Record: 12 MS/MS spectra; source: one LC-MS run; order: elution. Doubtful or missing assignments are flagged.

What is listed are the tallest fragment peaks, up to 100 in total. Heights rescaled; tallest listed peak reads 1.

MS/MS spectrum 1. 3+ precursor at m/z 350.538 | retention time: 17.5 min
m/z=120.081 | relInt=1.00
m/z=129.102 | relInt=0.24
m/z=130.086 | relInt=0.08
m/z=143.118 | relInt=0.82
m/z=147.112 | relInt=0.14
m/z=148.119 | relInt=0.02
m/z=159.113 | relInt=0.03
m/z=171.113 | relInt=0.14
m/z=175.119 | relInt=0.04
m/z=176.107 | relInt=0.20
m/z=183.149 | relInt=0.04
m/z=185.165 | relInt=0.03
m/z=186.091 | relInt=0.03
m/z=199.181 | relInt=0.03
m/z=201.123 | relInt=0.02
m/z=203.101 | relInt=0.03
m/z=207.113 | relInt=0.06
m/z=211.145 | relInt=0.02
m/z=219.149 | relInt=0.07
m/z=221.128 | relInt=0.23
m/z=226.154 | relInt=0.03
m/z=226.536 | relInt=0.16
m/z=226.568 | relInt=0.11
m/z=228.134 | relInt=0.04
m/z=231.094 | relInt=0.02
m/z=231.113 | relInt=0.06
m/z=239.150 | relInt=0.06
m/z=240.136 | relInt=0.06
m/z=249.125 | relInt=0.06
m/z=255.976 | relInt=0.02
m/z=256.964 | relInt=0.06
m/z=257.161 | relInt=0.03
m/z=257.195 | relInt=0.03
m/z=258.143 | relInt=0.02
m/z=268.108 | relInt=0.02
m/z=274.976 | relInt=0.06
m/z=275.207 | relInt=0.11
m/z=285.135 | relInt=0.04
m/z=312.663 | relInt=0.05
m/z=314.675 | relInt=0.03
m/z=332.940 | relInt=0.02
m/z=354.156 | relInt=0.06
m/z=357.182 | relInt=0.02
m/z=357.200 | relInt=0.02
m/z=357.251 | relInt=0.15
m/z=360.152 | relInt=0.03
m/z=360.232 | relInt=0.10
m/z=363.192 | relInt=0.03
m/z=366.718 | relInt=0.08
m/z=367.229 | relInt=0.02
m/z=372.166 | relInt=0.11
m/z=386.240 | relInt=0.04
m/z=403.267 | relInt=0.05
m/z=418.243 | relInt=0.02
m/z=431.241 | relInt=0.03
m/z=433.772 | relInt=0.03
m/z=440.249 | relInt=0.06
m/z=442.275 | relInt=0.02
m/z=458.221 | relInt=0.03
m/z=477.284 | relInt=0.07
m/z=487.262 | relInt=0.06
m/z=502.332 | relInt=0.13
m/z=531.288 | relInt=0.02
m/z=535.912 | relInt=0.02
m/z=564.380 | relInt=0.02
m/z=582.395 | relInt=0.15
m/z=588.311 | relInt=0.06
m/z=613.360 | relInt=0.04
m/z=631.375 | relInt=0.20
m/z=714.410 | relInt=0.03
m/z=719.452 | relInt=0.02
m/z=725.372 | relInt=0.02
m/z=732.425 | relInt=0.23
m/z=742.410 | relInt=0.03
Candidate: AVFTEVQKK (99%)
PTMs: none; Molecular formula: C48H80N12O14; Bond coverage: 7 of 8
Peaks accounted for:
- 120.081: imm(F)
- 129.102: y1-H2O
- 130.086: y1-NH3
- 143.118: a2
- 147.112: y1
- 171.113: b2
- 221.128: FT-CO internal
- 228.134: VQ internal
- 231.113: FT-H2O internal
- 249.125: FT internal
- 257.161: QK internal
- 257.195: y2-H2O
- 275.207: y2
- 366.718: y6^2
- 386.240: y3-NH3
- 403.267: y3
- 431.241: y7-H2O^2
- 440.249: y7^2
- 458.221: TEVQ internal
- 502.332: y4
- 613.360: y5-H2O
- 631.375: y5
- 714.410: y6-H2O
- 732.425: y6

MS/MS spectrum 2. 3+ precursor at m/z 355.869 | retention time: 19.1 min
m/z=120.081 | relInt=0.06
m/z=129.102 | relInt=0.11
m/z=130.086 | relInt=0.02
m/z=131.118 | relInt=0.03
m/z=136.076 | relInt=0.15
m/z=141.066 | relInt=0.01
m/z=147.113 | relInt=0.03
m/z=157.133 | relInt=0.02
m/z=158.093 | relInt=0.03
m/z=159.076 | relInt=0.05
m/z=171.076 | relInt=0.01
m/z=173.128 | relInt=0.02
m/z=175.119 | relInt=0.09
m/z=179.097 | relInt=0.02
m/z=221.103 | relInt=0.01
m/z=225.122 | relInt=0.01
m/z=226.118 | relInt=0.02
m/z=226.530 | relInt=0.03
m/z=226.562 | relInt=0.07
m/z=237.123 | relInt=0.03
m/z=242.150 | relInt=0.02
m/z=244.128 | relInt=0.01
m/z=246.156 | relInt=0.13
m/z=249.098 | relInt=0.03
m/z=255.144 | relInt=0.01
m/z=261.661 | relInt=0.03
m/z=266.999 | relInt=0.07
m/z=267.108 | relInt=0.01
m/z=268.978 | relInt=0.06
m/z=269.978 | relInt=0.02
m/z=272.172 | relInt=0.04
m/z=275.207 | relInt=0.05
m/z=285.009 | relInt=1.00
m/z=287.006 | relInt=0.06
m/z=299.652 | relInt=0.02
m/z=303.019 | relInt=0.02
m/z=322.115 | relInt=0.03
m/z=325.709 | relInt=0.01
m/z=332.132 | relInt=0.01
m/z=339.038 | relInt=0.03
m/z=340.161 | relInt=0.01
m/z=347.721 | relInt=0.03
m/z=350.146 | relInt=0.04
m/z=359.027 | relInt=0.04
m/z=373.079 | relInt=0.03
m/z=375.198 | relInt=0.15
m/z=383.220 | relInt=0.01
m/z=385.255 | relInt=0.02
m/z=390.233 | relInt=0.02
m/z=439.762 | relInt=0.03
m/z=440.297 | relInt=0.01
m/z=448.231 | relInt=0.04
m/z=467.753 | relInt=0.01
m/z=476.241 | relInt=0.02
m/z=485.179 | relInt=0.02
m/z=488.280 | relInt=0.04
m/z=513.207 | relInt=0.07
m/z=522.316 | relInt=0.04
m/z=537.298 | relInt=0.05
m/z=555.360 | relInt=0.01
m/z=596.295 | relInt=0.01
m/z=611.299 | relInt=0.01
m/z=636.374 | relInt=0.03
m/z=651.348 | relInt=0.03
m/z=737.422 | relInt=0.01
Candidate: LQSTVFDKK (90%)
PTMs: none; Molecular formula: C48H80N12O15; Bond coverage: 7 of 8
Peaks accounted for:
- 120.081: imm(F)
- 129.102: y1-H2O
- 130.086: y1-NH3
- 147.113: y1
- 225.122: b2-NH3
- 242.150: b2
- 275.207: y2
- 390.233: y3
- 467.753: y8-H2O^2
- 537.298: y4
- 636.374: y5
- 737.422: y6

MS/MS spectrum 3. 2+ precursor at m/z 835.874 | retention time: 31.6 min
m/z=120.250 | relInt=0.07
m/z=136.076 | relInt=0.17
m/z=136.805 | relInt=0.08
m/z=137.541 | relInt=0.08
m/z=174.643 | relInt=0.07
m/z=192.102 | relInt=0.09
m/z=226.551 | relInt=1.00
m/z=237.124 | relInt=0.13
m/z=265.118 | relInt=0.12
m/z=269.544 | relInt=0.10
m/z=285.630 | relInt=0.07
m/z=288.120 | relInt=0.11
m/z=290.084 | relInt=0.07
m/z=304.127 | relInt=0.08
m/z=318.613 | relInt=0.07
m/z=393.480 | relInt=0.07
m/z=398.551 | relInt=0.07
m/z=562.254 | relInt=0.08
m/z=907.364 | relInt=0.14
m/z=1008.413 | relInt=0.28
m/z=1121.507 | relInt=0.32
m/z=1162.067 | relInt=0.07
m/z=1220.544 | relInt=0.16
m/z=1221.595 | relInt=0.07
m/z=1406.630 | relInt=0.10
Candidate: YTGEVLTTDENGEDK (90%)
PTMs: none; Molecular formula: C69H107N17O31; Bond coverage: 5 of 14
Peaks accounted for:
- 136.076: imm(Y)
- 237.124: a2
- 265.118: b2
- 288.120: TGE internal
- 304.127: b3-H2O
- 562.254: y5
- 907.364: y8
- 1008.413: y9
- 1121.507: y10
- 1406.630: y13

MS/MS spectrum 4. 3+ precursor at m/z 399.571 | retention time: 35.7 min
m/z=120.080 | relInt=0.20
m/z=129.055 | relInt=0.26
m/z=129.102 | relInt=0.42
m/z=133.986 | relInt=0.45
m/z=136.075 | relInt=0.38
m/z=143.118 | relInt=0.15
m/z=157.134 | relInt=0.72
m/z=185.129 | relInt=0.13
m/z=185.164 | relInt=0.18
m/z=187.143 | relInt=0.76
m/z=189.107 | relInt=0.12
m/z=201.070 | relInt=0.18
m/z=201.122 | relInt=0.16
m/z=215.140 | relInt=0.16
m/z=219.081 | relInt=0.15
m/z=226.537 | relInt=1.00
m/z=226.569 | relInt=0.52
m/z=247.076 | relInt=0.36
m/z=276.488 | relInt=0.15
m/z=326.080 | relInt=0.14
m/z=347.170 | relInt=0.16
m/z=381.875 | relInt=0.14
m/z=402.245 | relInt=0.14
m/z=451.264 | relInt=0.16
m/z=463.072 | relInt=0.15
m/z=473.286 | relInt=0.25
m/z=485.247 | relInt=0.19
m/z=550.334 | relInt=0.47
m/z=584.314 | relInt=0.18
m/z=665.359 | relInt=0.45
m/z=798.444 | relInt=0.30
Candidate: AITLTLVNHSK (90%)
PTMs: none; Molecular formula: C53H93N15O16; Bond coverage: 4 of 10
Peaks accounted for:
- 129.102: y1-H2O
- 157.134: a2
- 185.129: b2
- 473.286: b9-H2O^2
- 485.247: y4
- 584.314: y5
- 798.444: y7

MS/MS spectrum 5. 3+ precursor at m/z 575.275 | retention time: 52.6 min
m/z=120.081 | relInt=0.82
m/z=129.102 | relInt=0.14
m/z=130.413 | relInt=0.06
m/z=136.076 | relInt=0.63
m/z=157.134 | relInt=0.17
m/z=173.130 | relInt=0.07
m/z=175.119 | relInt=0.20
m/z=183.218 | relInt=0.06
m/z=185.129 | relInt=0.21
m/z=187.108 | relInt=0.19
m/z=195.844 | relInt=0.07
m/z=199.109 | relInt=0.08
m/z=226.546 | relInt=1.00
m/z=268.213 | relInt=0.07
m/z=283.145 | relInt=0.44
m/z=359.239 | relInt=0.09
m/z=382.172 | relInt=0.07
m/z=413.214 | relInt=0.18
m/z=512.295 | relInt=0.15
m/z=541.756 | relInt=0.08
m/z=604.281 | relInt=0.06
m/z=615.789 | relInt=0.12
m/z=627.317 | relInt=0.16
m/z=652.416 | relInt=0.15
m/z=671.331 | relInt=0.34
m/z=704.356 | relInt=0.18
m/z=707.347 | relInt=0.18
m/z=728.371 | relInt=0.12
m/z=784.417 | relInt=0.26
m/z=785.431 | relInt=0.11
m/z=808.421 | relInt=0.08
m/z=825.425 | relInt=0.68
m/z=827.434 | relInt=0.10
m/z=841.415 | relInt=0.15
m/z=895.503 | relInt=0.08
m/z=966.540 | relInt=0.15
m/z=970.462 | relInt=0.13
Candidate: FYALMQEHTEDLAR (99%)
PTMs: none; Molecular formula: C76H114N20O24S; Bond coverage: 7 of 13
Peaks accounted for:
- 120.081: imm(F)
- 136.076: imm(Y)
- 175.119: y1
- 283.145: a2
- 359.239: y3
- 382.172: b3
- 704.356: y6
- 707.347: y12^2
- 841.415: y7
- 970.462: y8

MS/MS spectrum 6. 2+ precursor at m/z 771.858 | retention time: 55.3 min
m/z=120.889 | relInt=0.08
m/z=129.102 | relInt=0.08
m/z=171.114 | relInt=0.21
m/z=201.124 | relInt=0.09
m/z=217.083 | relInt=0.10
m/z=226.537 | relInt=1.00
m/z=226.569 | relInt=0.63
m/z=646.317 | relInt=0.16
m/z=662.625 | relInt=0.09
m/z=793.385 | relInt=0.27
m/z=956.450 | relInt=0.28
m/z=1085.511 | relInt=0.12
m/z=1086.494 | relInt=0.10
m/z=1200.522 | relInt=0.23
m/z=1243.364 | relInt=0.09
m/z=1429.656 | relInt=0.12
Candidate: LGATDEYFENEVR (99%)
PTMs: none; Molecular formula: C67H99N17O25; Bond coverage: 5 of 12
Peaks accounted for:
- 171.114: b2
- 646.317: y5
- 793.385: y6
- 956.450: y7
- 1200.522: y9

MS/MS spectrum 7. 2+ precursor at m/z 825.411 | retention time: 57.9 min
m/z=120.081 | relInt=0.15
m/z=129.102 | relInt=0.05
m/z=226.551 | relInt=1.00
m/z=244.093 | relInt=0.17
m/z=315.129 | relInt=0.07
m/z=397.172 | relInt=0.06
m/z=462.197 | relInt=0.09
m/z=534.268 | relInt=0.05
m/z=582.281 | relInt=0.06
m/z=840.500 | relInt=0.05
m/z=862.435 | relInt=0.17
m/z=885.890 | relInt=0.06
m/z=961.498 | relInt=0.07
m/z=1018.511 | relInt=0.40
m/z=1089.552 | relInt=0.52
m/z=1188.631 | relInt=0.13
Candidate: FANEVAGVEELGTTGR (90%)
PTMs: none; Molecular formula: C70H112N20O26; Bond coverage: 5 of 15
Peaks accounted for:
- 120.081: imm(F)
- 244.093: NE internal
- 315.129: ANE internal
- 462.197: b4
- 862.435: y8
- 961.498: y9
- 1018.511: y10
- 1089.552: y11
- 1188.631: y12

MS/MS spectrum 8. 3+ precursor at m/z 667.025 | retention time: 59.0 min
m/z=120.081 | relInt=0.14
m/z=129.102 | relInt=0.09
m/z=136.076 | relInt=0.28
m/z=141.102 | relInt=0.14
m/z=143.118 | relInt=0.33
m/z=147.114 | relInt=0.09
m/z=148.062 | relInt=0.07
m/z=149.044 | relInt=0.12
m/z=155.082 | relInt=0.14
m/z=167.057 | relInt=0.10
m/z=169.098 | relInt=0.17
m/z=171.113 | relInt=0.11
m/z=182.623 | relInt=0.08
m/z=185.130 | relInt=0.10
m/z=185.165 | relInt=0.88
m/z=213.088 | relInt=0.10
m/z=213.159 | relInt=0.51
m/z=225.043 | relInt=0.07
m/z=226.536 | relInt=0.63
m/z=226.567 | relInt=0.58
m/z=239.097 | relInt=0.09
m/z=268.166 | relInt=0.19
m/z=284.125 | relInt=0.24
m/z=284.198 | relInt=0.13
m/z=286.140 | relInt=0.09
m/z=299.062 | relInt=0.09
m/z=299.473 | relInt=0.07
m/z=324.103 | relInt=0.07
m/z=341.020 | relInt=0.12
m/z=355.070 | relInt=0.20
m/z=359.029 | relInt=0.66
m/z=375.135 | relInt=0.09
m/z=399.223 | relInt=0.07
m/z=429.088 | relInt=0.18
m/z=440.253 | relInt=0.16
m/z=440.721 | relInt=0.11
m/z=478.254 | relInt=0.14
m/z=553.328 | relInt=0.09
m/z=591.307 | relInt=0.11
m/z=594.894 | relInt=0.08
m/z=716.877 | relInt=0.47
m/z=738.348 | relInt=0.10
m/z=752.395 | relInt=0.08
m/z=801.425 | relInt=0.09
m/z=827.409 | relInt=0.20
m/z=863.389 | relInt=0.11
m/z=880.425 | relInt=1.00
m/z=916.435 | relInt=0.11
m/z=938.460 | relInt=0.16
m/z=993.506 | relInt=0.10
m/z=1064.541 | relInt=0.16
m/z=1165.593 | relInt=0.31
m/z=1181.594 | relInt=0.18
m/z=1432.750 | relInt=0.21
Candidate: LVADPAPGITALPHEDNLR (99%)
PTMs: none; Molecular formula: C88H143N25O28; Bond coverage: 9 of 18
Peaks accounted for:
- 185.165: a2
- 213.159: b2
- 268.166: PGI internal
- 284.125: ADP internal
- 284.198: b3
- 286.140: VAD internal
- 399.223: b4
- 440.721: y7^2
- 716.877: y13^2
- 752.395: y14^2
- 863.389: y7-NH3
- 880.425: y7
- 993.506: y8
- 1064.541: y9
- 1165.593: y10
- 1432.750: y13

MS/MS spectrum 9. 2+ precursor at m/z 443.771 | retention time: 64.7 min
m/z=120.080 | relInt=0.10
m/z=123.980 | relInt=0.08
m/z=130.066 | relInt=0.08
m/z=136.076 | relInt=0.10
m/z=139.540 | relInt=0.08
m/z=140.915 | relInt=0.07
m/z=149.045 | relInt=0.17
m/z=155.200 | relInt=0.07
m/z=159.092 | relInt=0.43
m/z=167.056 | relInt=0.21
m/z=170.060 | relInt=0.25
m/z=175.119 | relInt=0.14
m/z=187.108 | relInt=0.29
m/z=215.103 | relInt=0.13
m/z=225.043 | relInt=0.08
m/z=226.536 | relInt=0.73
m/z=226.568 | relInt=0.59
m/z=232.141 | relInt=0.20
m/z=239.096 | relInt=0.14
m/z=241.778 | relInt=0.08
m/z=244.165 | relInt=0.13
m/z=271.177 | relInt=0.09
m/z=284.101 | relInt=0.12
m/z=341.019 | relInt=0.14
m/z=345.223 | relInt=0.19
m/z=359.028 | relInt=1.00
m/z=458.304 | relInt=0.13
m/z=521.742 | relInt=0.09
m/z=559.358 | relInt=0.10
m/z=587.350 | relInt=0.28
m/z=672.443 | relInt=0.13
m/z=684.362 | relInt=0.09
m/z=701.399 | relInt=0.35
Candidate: DVLATVLR (90%)
PTMs: none; Molecular formula: C39H71N11O12; Bond coverage: 3 of 7
Peaks accounted for:
- 175.119: y1
- 187.108: a2
- 215.103: b2
- 271.177: y2-NH3
- 559.358: y5
- 672.443: y6

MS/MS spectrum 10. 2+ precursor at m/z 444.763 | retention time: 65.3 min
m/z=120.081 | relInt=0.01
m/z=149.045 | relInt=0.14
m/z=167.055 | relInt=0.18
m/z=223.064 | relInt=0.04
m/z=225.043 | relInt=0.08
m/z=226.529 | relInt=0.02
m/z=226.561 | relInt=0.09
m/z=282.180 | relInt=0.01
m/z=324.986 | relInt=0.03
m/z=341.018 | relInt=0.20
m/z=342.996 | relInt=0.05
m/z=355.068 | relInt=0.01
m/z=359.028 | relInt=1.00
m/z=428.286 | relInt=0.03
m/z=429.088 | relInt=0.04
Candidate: EFALPALK (60%) / anything else (40%)
Peaks accounted for:
- 120.081: imm(F)
- 428.286: y4

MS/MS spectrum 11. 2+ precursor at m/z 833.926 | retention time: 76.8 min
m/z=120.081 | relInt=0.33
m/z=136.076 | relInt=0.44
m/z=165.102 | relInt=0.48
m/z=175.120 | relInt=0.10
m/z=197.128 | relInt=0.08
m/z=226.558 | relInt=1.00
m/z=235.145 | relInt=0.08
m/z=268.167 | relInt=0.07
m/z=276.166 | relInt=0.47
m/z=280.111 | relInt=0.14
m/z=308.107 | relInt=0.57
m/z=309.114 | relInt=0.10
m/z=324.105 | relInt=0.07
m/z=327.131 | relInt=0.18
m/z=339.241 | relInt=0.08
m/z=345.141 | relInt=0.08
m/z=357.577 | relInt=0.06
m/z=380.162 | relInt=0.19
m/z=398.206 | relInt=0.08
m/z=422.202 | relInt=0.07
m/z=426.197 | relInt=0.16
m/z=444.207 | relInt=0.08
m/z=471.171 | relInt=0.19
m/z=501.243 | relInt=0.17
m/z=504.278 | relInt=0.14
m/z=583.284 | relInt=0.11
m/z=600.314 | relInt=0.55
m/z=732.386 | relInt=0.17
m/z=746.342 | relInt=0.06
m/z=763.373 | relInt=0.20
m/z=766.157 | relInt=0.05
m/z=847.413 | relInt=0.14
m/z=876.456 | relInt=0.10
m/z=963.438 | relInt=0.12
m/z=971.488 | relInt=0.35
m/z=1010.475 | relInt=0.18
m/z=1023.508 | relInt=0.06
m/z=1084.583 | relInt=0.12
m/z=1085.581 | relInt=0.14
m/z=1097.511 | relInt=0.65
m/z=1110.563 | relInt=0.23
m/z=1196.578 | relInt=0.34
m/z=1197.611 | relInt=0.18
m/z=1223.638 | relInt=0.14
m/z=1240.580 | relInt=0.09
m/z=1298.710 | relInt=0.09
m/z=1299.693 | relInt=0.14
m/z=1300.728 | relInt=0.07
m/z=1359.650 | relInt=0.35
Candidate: EGGTVISFLYPNQNK (99%)
PTMs: none; Molecular formula: C75H115N19O24; Bond coverage: 7 of 14
Peaks accounted for:
- 120.081: imm(F)
- 136.076: imm(Y)
- 327.131: b4-H2O
- 345.141: b4
- 426.197: b5-H2O
- 444.207: b5
- 583.284: y5-NH3
- 600.314: y5
- 732.386: y13-NH3^2
- 746.342: y6-NH3
- 763.373: y6
- 876.456: y7
- 1023.508: y8
- 1110.563: y9
- 1223.638: y10
Another precursor seems to contribute: FC[Carbamidomethyl]YVSYDLDLDTR [z=2] - y1 175.120, y2 276.166, b2 308.107, b3 471.171, y4 504.278, y7 847.413, y8 1010.475, y9 1097.511, y10 1196.578, y11 1359.650

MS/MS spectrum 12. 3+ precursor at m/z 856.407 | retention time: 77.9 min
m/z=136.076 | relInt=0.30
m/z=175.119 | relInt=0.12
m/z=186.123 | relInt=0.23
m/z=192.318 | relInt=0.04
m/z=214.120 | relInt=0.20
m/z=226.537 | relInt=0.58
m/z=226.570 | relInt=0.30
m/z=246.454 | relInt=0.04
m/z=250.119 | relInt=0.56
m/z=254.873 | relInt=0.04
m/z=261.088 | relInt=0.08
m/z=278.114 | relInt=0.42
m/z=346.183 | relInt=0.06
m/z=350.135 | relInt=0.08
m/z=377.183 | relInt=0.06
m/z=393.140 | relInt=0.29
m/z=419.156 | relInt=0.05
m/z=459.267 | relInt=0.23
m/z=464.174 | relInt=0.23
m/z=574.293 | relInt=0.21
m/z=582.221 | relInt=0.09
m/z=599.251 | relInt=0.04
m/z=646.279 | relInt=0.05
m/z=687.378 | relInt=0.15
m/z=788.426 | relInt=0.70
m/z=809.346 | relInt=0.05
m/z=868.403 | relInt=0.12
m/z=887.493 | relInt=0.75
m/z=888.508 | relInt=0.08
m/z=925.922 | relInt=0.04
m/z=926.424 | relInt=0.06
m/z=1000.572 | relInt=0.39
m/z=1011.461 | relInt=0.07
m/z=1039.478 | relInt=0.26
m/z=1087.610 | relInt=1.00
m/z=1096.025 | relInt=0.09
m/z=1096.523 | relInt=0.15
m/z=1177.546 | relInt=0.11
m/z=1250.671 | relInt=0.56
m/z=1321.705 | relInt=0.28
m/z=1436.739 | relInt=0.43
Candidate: NVYLGGLDENMTEEQLRDDLSR (90%)
PTMs: none; Molecular formula: C106H171N31O41S; Bond coverage: 6 of 21
Peaks accounted for:
- 136.076: imm(Y)
- 175.119: y1
- 186.123: a2
- 214.120: b2
- 377.183: b3
- 868.403: y14^2
- 925.922: y15^2
- 926.424: y15^2 13C
- 1039.478: b18^2
- 1096.025: y19^2
- 1096.523: y19^2 13C
- 1177.546: y20^2

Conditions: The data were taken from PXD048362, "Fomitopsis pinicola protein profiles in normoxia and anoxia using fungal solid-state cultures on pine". The specimen is from Fomitopsis pinicola. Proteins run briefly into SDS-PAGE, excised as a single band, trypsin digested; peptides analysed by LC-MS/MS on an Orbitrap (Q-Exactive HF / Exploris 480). Protein cleavage by trypsin. The instrument in this experiment was Orbitrap Exploris 480.